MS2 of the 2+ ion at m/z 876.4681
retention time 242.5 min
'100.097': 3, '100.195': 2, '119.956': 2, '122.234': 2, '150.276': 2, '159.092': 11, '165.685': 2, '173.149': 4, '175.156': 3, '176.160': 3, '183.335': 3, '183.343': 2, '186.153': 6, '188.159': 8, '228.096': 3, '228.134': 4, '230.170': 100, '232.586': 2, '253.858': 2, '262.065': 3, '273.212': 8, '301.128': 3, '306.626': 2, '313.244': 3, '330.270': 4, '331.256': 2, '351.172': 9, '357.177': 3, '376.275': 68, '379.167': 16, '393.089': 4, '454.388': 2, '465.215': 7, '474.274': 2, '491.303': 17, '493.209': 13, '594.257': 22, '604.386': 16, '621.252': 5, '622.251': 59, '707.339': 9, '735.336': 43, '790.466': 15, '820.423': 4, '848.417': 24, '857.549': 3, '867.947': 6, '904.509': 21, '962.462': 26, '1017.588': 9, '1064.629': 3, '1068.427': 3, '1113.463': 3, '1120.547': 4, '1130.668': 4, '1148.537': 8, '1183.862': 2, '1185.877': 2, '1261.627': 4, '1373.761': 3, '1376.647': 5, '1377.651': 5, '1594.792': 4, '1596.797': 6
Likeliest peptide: [TMT6plex]-C[Methylthio]NEIINWLDK[TMT6plex]
Match probability: 99%
Precursor mass error: +3.7 ppm; Explained intensity: 83%; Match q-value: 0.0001; Neutral mass: 1750.922 Da; Residues whose order the peaks leave open: none
Peak identities: {"376.275": "y1", "491.303": "y2", "604.386": "y3", "790.466": "y4", "904.509": "y5", "1017.588": "y6", "1130.668": "y7", "1373.761": "y9", "379.167": "b1", "493.209": "b2", "622.251": "b3", "735.336": "b4", "848.417": "b5", "962.462": "b6", "1148.537": "b7", "1261.627": "b8", "1376.647": "b9", "474.274": "y2-17", "351.172": "a1", "465.215": "a2", "594.257": "a3", "707.339": "a4", "820.423": "a5", "1120.547": "a7", "867.947": "precursor-17(2+)", "228.134": "internal IN", "301.128": "internal NW", "357.177": "internal NEI", "159.092": "Imm-W", "230.170": "tag ion", "1377.651": "b9 iso1"}

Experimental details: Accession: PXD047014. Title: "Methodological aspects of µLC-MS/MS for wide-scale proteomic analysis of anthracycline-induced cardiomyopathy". Material from Oryctolagus cuniculus was analysed. Sample conditions: strain: New Zealand White; material: left ventricular myocardium; tmt channels: daunorubicin-treated and saline control, 3 animals each. The digest was prepared with trypsin. MS instrument: Q Exactive | fragmentation: HCD.